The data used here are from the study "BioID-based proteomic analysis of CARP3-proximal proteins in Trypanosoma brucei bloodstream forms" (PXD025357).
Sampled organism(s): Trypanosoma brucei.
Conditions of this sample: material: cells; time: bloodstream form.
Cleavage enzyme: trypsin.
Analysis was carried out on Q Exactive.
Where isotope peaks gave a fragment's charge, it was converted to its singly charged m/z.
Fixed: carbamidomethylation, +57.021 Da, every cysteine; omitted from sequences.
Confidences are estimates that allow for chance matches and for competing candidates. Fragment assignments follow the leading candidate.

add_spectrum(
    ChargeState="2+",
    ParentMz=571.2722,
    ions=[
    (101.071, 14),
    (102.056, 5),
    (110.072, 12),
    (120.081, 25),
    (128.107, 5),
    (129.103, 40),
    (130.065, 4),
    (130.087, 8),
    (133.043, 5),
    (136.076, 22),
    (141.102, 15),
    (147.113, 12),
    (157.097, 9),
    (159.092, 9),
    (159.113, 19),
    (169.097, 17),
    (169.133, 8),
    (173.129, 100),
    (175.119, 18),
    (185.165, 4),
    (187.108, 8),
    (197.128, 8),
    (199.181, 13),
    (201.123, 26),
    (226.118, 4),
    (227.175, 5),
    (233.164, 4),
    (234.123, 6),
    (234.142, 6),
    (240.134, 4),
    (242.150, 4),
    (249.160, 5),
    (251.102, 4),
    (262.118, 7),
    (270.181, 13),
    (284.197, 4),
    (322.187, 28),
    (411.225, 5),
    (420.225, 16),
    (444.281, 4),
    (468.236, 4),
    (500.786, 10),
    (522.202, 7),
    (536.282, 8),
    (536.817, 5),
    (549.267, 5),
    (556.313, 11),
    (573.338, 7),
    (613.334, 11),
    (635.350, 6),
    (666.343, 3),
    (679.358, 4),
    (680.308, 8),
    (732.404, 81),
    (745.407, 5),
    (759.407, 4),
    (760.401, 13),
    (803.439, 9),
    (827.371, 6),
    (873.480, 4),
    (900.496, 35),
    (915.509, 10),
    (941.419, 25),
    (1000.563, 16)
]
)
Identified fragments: 147.113 is y1 +K, 234.142 is y2 +S, 420.225 is y3 +W, 549.267 is y4 +E, 680.308 is y5 +M, 827.371 is y6 +F, 941.419 is y7 +N, 201.123 is b2 +TV, 129.103 is y1-H2O, 130.087 is y1-NH3, 173.129 is a2, 522.202 is NFME internal, 102.056 is immonium E, 120.081 is immonium F, 159.092 is immonium W
Call: TVNFMEWSK
Confidence: 0.99
PTMs: none | Error: +2.2 ppm | Matched intensity: 36% | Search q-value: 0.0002 | Protein's organism: Trypanosoma brucei | Measured neutral mass: 1140.530 Da | Order taken from the database: T1-V2